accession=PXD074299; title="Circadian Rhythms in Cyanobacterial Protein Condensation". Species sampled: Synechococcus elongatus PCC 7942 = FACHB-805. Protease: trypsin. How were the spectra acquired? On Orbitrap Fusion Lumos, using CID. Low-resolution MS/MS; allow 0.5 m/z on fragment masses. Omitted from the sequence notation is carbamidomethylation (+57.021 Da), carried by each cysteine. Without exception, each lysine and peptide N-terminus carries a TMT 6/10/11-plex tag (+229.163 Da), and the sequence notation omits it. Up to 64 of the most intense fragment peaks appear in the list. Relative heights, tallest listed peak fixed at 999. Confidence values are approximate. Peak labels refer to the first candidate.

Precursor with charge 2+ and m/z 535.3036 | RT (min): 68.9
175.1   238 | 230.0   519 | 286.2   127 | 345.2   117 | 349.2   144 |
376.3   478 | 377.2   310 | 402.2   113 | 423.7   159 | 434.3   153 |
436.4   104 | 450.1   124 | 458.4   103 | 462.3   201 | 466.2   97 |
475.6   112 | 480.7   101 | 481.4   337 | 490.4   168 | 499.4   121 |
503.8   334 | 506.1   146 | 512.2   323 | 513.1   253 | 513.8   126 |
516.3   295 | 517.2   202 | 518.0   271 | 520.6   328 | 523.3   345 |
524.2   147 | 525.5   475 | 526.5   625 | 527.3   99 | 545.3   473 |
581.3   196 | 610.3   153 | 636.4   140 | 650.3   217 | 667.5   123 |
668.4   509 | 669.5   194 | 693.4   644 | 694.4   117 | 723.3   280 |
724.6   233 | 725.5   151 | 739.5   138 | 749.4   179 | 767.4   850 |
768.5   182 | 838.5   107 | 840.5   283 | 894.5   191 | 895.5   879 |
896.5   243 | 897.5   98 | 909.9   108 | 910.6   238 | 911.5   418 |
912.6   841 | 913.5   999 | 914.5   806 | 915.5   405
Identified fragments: {"175.1": "y1 +R", "402.2": "y3 +VQ", "636.4": "y5 +FS", "693.4": "y6 +G", "434.3": "b2 +FG", "581.3": "b3 +F", "668.4": "b4 +S", "767.4": "b5 +V", "895.5": "b6 +Q", "286.2": "y2-17", "650.3": "b4-18", "749.4": "b5-18", "349.2": "a1", "739.5": "a5", "526.5": "precursor-18(2+)", "669.5": "b4 13C", "694.4": "y6 13C", "768.5": "b5 13C", "896.5": "b6 13C"}
Interpretation: FGFSVQR, 99%
Modified residues: only the fixed ones
Elemental formula: C47[13C]4H77N12[15N]O12
Theoretical neutral mass: 1068.5919 Da
Precursor error: +0.7 ppm
Matched intensity: 32%
Cleavages seen: 6 of 6
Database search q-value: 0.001
Organism: Synechococcus elongatus
Measured neutral mass: 1068.593 Da